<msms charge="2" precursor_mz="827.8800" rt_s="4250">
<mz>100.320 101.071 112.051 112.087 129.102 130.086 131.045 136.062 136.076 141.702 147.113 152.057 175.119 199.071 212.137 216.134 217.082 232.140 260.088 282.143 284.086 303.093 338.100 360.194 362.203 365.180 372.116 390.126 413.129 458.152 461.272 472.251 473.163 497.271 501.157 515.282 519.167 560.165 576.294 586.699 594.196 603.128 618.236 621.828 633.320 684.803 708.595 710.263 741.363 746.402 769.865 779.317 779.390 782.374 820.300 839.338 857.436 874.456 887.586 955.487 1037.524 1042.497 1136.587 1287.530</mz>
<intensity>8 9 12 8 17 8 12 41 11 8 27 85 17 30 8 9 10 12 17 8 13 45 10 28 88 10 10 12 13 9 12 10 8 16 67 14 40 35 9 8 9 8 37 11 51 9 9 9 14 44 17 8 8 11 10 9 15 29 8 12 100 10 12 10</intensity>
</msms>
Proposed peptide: (+43.01)-SGDSEVYQLGDVSQK
Est. probability: 99%
PTMs: carbamylation on the N-terminus | Calculated monoisotopic mass: 1653.7482 Da | Share of listed intensity explained: 56% | Source protein: Single-stranded DNA-binding protein, mitochondrial (SSBP1, Q04837) | Protein's organism: Homo sapiens | Order not fixed by the main ion series: G2-D3, S13-Q14
Ion assignments: 101.071 = imm Q, 129.102 = y1-H2O, 130.086 = y1-NH3, 131.045 = b1, 136.076 = imm Y, 147.113 = y1, 199.071 = int SE-H2O, 217.082 = int SE, 260.088 = int GDS, 303.093 = b3, 362.203 = y3, 372.116 = b4-H2O, 390.126 = b4, 461.272 = y4, 501.157 = b5-H2O, 519.167 = b5, 576.294 = y5, 618.236 = b6, 633.320 = y6, 746.402 = y7, 857.436 = y8-NH3, 874.456 = y8, 1037.524 = y9, 1136.587 = y10

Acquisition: The sample material stems from Homo sapiens. Protein digestion was performed with trypsin. Fragmentation = HCD.